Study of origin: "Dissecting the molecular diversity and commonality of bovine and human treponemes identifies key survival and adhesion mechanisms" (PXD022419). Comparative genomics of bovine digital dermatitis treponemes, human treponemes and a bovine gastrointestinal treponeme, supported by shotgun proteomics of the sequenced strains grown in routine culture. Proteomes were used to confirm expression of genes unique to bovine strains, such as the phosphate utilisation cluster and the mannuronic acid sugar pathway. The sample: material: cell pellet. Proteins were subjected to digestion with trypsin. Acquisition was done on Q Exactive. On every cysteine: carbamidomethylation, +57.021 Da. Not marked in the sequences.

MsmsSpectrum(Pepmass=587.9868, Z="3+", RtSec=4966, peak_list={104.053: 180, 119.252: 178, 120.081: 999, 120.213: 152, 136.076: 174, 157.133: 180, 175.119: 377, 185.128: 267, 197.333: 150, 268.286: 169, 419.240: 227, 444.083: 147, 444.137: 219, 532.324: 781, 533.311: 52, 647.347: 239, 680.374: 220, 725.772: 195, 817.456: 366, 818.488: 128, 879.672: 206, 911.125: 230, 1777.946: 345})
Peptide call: AIEEELFIGLDIPFR
Match probability: 0.90
Modified residues: none
Molecular formula: C83H128N18O24
Monoisotopic mass: 1760.9349 Da
Mass error: +2.1 ppm
Intensity explained: 56%
Stretches of unproven order: A1-I2, E3-I8, G9-L10, P13-F14
Assigned peaks:
  175.119 y1
  419.240 y3
  532.324 y4
  647.347 y5
  817.456 y7
  185.128 b2
  157.133 a2
  120.081 imm(F)